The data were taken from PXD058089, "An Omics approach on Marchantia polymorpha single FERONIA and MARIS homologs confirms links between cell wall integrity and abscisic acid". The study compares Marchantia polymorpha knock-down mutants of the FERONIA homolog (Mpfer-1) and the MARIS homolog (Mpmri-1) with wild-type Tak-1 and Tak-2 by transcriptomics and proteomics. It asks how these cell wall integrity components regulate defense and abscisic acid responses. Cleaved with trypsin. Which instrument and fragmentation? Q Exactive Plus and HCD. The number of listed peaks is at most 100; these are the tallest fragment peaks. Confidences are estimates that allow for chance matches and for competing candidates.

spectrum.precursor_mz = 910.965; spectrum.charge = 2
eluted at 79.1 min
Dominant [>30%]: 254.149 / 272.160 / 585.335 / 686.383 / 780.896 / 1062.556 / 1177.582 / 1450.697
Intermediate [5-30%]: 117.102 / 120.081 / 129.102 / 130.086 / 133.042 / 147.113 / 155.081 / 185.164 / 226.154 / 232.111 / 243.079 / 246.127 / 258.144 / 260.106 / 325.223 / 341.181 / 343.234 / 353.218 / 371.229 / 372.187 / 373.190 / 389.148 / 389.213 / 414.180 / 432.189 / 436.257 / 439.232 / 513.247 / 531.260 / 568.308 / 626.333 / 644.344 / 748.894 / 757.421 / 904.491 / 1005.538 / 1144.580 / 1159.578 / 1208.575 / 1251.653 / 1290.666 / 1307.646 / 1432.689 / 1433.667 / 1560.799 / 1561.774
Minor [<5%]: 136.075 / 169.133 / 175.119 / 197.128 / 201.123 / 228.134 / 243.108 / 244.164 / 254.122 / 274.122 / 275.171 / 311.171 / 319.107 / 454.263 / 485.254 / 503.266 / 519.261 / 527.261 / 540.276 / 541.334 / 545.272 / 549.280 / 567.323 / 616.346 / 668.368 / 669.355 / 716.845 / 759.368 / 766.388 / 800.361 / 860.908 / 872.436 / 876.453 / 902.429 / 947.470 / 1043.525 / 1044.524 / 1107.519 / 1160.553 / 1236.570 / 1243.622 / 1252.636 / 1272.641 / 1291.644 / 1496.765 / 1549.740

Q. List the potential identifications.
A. GTLVC[Carbamidomethyl]IDGTFATPVNQK [confident, 99%]

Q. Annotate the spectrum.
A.
147.113 → y_1
275.171 → y_2
389.213 → y_3
585.335 → y_5
686.383 → y_6
757.421 → y_7
904.491 → y_8
1005.538 → y_9
503.266 → y_9^2
1062.556 → y_10
1177.582 → y_11
1290.666 → y_12
1450.697 → y_13
272.160 → b_3
371.229 → b_4
531.260 → b_5
644.344 → b_6
759.368 → b_7
129.102 → y_1-H2O
130.086 → y_1-NH3
258.144 → y_2-NH3
372.187 → y_3-NH3
568.308 → y_5-NH3
668.368 → y_6-H2O
669.355 → y_6-NH3
1159.578 → y_11-H2O
1160.553 → y_11-NH3
1433.667 → y_13-NH3
716.845 → y_13-H2O^2
766.388 → y_14-H2O^2
254.149 → b_3-H2O
353.218 → b_4-H2O
513.247 → b_5-H2O
626.333 → b_6-H2O
244.164 → a_3
343.234 → a_4
616.346 → a_6
169.133 → internal PV-CO
197.128 → internal PV
243.108 → internal NQ
246.127 → internal C[Carbamidomethyl]I-CO
274.122 → internal C[Carbamidomethyl]I
311.171 → internal PVN
373.190 → internal LVC[Carbamidomethyl]
389.148 → internal C[Carbamidomethyl]ID
439.232 → internal PVNQ
120.081 → Imm-F
133.042 → Imm-C(cam)
Further peaks fit a co-eluting peptide: VC[Carbamidomethyl]PGVVTC[Carbamidomethyl]ADIVVM[Oxidation]AGR, 2+, precursor 910.44. Ions: y_1 175.119, b_2 260.106, b_4 414.180, y_5 549.280, y_8 876.453, y_10 1107.519, y_11 1208.575, y_12 1307.646